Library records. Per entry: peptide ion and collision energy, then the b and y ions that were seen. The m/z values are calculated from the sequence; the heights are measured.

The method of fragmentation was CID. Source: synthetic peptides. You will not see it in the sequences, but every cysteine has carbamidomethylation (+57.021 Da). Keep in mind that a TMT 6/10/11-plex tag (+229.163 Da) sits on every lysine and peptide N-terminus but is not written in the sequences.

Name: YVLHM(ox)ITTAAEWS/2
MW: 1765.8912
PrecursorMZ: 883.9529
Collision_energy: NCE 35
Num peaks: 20
393.234 1 b1
492.302 2 b2
501.786 5 b6++
552.310 5 b7++
602.833 4 b8++
605.386 5 b3
638.306 12 y11++
673.871 30 b10++
738.392 100 b11++
742.445 5 b4
765.341 2 y7
831.432 43 b12++
889.480 1 b5
1002.564 6 b6
1103.612 3 b7
1162.520 1 y10
1204.660 2 b8
1275.604 3 y11
1346.734 2 b10
1475.777 1 b11

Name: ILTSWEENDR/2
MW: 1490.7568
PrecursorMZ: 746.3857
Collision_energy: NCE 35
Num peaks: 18
290.146 4 y2
343.254 57 b1
404.189 24 y3
456.338 40 b2
533.231 47 y4
557.386 32 b3
575.262 1 y9++
644.418 27 b4
662.274 13 y5
830.497 22 b5
848.353 21 y6
935.385 40 y7
959.540 69 b6
1036.433 57 y8
1088.583 42 b7
1149.517 100 y9
1202.625 9 b8
1317.652 92 b9

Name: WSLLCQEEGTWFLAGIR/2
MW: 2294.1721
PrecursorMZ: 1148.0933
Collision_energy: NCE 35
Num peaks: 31
345.224 4 y3
416.262 33 y4
503.282 44 b2
510.785 1 y9++
529.346 11 y5
616.366 59 b3
639.828 1 y11++
676.414 21 y6
703.857 3 y12++
729.450 69 b4
783.872 2 y13++
862.493 27 y7
889.480 35 b5
896.956 1 y15++
940.472 3 y16++
963.541 13 y8
1017.539 43 b6
1020.562 100 y9
1149.605 7 y10
1275.624 53 b8
1278.648 40 y11
1332.646 14 b9
1406.706 35 y12
1433.693 23 b10
1566.737 79 y13
1619.773 9 b11
1679.821 51 y14
1766.841 14 b12
1792.905 22 y15
1879.937 61 y16
1950.962 8 b14

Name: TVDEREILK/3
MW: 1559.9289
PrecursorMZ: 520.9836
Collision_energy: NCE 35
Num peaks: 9
376.276 2 y1
415.732 2 b5++
444.297 7 y5++
489.360 2 y2
508.819 100 y6++
545.313 41 b3
602.444 2 y3
674.356 1 b4
731.486 2 y4

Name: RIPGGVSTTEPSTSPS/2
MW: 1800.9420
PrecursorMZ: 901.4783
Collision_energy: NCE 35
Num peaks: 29
290.135 2 y3
386.271 10 b1
499.355 9 b2
549.827 6 b9++
575.267 30 y6
596.408 1 b3
614.348 35 b10++
653.430 8 b4
662.875 10 b11++
704.310 5 y7
706.391 12 b12++
710.451 5 b5
756.915 30 b13++
800.431 77 b14++
805.357 3 y8
809.519 18 b6
848.957 16 b15++
993.437 6 y10
997.599 7 b8
1092.505 2 y11
1098.647 14 b9
1149.527 6 y12
1206.548 4 y13
1227.689 100 b10
1303.601 12 y14
1324.742 2 b11
1411.774 5 b12
1512.822 5 b13
1599.854 16 b14

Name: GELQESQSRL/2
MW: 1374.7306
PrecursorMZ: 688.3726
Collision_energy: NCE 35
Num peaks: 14
416.234 41 b2
529.318 29 b3
545.280 6 y9++
590.326 82 y5
622.825 100 b9++
657.377 71 b4
719.368 12 y6
786.419 88 b5
847.427 18 y7
873.452 18 b6
960.511 35 y8
1001.510 24 b7
1088.542 12 b8
1089.553 12 y9

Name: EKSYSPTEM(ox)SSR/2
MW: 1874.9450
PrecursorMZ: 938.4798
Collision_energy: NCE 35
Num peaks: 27
349.183 10 y3
359.213 8 b1
455.700 2 y8++
496.218 21 y4
537.232 1 y9++
575.829 8 b6++
580.748 1 y10++
626.353 3 b7++
690.874 24 b8++
716.471 29 b2
759.377 81 y11++
764.392 6 b9++
803.503 49 b3
807.908 8 b10++
823.361 30 y7
851.424 31 b11++
910.393 33 y8
966.566 34 b4
1053.598 37 b5
1073.457 17 y9
1160.489 25 y10
1251.698 3 b7
1380.741 100 b8
1517.747 11 y11
1527.776 14 b9
1614.809 3 b10
1701.841 14 b11

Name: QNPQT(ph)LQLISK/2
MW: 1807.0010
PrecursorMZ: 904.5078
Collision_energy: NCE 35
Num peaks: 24
358.229 21 b1
376.276 76 y1
463.308 44 y2
472.272 56 b2
556.320 6 y7++
569.324 7 b3
576.392 34 y3
620.349 9 y8++
668.876 2 y9++
689.476 45 y4
697.383 18 b4
725.897 11 y10++
817.534 77 y5
878.397 29 b5
930.619 100 y6
991.481 4 b6
1111.633 8 y7
1119.540 19 b7
1232.624 16 b8
1239.691 17 y8
1336.744 30 y9
1345.708 16 b9
1432.740 12 b10
1450.787 8 y10

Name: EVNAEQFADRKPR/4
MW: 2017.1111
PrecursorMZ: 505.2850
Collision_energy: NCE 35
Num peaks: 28
175.119 6 y1
262.515 100 y4+++
272.172 7 y2
315.218 9 y3++
324.536 1 y6+++
359.213 10 b1
393.269 21 y4++
416.245 87 y8+++
458.281 19 b2
459.260 12 y9+++
482.939 11 y10+++
486.301 18 y6++
520.953 3 y11+++
553.976 10 y12+++
572.324 33 b3
582.990 20 b11+++
615.340 28 b12+++
623.865 32 y8++
629.430 2 y3
643.361 33 b4
688.386 12 y9++
695.352 5 b10++
723.904 7 y10++
772.404 35 b5
780.926 4 y11++
830.460 5 y12++
900.558 4 y5
1233.595 13 b9